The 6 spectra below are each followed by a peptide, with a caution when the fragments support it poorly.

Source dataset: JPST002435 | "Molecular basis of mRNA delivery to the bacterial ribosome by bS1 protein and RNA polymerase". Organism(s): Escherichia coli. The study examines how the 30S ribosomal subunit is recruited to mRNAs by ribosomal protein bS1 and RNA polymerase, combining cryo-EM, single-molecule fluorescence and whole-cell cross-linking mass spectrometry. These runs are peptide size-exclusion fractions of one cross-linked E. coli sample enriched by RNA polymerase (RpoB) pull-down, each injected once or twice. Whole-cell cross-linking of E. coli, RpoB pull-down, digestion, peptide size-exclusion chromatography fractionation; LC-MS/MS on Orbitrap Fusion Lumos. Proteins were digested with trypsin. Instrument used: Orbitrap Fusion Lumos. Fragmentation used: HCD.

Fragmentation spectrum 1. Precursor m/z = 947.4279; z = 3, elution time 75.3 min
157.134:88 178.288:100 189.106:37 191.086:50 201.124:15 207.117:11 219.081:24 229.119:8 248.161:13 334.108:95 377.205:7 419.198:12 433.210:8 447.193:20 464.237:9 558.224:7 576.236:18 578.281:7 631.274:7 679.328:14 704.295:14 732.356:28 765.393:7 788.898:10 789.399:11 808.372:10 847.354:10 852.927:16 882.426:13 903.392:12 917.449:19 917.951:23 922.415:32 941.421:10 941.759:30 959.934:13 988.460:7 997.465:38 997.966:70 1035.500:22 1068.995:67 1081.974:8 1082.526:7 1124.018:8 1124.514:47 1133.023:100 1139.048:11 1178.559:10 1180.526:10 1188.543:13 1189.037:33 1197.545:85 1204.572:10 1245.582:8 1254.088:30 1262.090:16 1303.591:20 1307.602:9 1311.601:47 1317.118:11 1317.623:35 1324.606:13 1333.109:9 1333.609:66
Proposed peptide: SMDLEQE(me)C(cam)EQLREE(me)LNETNSETK
ID confidence: likely, 75%
Other contenders: SMDLEQE(me)C(cam)EQLRE(me)ELNETNSETK - unlikely, 15%
The fragments leave the site open.
Measured neutral mass: 2839.262 Da
Peak assignments under the best match:
248.161	y2
377.205	y3
189.106	y3++
464.237	y4
578.281	y5
679.328	y6
808.372	y7
922.415	y8
1035.500	y9
1178.559	y10
1307.602	y11
732.356	y12++
788.898	y13++
852.927	y14++
917.449	y15++
997.465	y16++
1068.995	y17++
1133.023	y18++
1197.545	y19++
1254.088	y20++
1311.601	y21++
219.081	b2
334.108	b3
447.193	b4
576.236	b5
704.295	b6
847.354	b7
903.392	b14++
959.934	b15++
988.460	y16-H2O++
1124.018	y18-H2O++
1124.514	y18-NH3++
1188.543	y19-H2O++
1245.582	y20-NH3++
558.224	b5-H2O
191.086	a2
419.198	a4
941.421	p-H2O+++
941.759	p-NH3+++
201.124	int(DL-CO)
229.119	int(DL)
789.399	y13++ 13C
917.951	y15++ 13C
997.966	y16++ 13C
1189.037	y19-H2O++ 13C

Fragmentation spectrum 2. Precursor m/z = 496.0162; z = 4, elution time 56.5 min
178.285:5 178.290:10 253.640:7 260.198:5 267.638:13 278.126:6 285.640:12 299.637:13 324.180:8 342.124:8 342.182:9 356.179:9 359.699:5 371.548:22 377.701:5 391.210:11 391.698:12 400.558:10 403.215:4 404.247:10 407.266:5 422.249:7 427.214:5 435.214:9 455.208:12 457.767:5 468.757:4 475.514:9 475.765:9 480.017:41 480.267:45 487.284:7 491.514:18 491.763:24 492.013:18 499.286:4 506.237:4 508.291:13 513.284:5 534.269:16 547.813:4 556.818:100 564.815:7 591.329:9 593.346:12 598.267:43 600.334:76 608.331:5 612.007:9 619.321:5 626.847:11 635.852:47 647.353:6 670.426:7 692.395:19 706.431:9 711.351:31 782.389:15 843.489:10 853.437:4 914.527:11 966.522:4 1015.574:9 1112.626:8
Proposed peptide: M(ox)GHIE(me)LASPTAHIWFLK
ID confidence: probable, 85%
Measured neutral mass: 1980.036 Da
Peak assignments:
260.198	y2
407.266	y3
593.346	y4
706.431	y5
843.489	y6
422.249	y6++
914.527	y7
457.767	y7++
1015.574	y8
508.291	y8++
1112.626	y9
556.818	y9++
371.548	y9+++
600.334	y10++
400.558	y10+++
635.852	y11++
692.395	y12++
612.007	y16+++
342.124	b3
455.208	b4
598.267	b5
299.637	b5++
711.351	b6
356.179	b6++
782.389	b7
391.698	b7++
435.214	b8++
534.269	b10++
499.286	y8-H2O++
547.813	y9-H2O++
591.329	y10-H2O++
626.847	y11-H2O++
278.126	b3-CH4SO
391.210	b4-CH4SO
647.353	b6-CH4SO
427.214	a4
480.017	p-CH4SO++++
491.514	p-H2O++++
491.763	p-NH3++++
480.267	p-CH4SO++++ 13C
492.013	p-NH3++++ 13C

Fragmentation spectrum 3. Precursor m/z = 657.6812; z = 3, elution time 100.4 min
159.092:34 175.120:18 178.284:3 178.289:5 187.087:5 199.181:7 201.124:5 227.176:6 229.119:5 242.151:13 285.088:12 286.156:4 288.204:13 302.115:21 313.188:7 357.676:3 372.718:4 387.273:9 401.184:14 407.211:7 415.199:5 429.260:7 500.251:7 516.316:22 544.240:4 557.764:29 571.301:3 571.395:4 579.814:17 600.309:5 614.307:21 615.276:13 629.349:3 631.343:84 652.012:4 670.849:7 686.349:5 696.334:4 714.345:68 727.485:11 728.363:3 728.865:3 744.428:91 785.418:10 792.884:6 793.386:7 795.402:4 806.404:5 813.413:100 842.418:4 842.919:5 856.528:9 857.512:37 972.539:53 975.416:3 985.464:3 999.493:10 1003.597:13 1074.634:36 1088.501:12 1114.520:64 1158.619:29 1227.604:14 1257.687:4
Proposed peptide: EREEAVVWDILDEVIR
ID confidence: confident, 99%
Measured neutral mass: 1970.022 Da
Peak assignments:
175.120	y1
288.204	y2
387.273	y3
516.316	y4
631.343	y5
744.428	y6
372.718	y6++
857.512	y7
429.260	y7++
972.539	y8
1158.619	y9
579.814	y9++
1257.687	y10
629.349	y10++
415.199	b3
544.240	b4
615.276	b5
714.345	b6
357.676	b6++
813.413	b7
407.211	b7++
999.493	b8
500.251	b8++
1114.520	b9
557.764	b9++
1227.604	b10
614.307	b10++
670.849	b11++
728.363	b12++
792.884	b13++
842.418	b14++
571.301	y9-NH3++
696.334	b6-H2O
795.402	b7-H2O
686.349	a6
785.418	a7
199.181	int(IL-CO)
201.124	int(DI-CO)
227.176	int(IL)
229.119	int(DI)
286.156	int(VW)
302.115	int(WD)
401.184	int(VWD)
159.092	imm. W
728.865	b12++ 13C
793.386	b13++ 13C
842.919	b14++ 13C

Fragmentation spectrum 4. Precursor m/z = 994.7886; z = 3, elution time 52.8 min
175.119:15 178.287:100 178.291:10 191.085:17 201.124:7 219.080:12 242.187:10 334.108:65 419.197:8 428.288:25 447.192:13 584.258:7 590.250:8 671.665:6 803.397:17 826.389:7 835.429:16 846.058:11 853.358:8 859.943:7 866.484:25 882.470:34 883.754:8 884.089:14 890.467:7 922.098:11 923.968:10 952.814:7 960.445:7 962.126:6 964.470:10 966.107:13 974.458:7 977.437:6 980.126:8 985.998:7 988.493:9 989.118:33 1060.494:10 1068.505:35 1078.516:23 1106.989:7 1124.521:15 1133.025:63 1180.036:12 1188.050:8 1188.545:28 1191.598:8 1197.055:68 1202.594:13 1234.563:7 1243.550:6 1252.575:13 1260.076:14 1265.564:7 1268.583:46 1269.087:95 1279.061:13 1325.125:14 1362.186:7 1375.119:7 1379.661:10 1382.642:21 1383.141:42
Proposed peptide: SMDLE(me)QEC(cam)EQLREELNETNSETKR
ID confidence: probable, 90%
Measured neutral mass: 2981.344 Da
Peak assignments:
175.119	y1
835.429	y7
964.470	y8
1078.516	y9
1191.598	y10
803.397	y13++
859.943	y14++
923.968	y15++
988.493	y16++
1068.505	y17++
1133.025	y18++
1197.055	y19++
1268.583	y20++
1325.125	y21++
883.754	y21+++
1382.642	y22++
922.098	y22+++
219.080	b2
334.108	b3
447.192	b4
590.250	b5
1060.494	y9-H2O
1124.521	y18-NH3++
1188.050	y19-H2O++
1188.545	y19-NH3++
1260.076	y20-NH3++
191.085	a2
419.197	a4
989.118	p-NH3+++
884.089	y21+++ 13C
1269.087	y20++ 13C
1383.141	y22++ 13C

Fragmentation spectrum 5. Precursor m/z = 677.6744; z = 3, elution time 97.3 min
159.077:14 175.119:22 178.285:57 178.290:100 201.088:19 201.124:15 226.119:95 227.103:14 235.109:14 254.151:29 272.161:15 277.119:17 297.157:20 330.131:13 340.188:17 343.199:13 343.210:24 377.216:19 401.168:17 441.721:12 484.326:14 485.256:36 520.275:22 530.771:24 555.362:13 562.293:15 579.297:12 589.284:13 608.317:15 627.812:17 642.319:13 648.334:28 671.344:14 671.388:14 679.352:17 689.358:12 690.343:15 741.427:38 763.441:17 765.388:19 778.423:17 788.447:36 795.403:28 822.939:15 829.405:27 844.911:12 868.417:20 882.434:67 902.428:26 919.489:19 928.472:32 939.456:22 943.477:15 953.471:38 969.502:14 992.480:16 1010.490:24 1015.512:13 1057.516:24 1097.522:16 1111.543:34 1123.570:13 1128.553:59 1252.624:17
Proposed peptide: ASLATESFISAASFQE(me)TTR
ID confidence: probable, 90%
Measured neutral mass: 2030.001 Da
Peak assignments:
175.119	y1
377.216	y3
520.275	y4
648.334	y5
795.403	y6
882.434	y7
441.721	y7++
953.471	y8
1111.543	y10
844.911	y15++
159.077	b2
272.161	b3
343.199	b4
254.151	b3-H2O

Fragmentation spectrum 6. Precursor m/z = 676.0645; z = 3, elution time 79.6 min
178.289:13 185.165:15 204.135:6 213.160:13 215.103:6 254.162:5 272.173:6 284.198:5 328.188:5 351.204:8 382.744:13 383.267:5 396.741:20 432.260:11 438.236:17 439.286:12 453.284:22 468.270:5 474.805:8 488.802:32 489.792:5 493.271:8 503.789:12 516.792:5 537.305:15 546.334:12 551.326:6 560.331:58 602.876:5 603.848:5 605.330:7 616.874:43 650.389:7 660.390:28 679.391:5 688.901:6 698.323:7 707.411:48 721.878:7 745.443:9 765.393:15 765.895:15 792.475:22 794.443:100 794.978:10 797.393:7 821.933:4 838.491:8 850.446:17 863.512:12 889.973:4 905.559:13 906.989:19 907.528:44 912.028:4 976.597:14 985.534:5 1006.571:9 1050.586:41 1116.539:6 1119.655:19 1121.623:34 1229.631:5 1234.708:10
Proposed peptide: RPKEPAILAE(me)ISGIVSFGK
ID confidence: probable, 90%
Measured neutral mass: 2025.172 Da
Peak assignments:
204.135	y2
351.204	y3
438.236	y4
537.305	y5
650.389	y6
707.411	y7
794.443	y8
907.528	y9
1050.586	y10
1121.623	y11
1234.708	y12
254.162	b2
679.391	b6
792.475	b7
396.741	b7++
905.559	b8
453.284	b8++
976.597	b9
488.802	b9++
1119.655	b10
560.331	b10++
616.874	b11++
660.390	b12++
688.901	b13++
745.443	b14++
794.978	b15++
838.491	b16++
912.028	b17++
516.792	y10-H2O++
551.326	b10-H2O++
185.165	int(IV-CO)
213.160	int(IV)
215.103	int(AE(me))
328.188	int(LAE(me))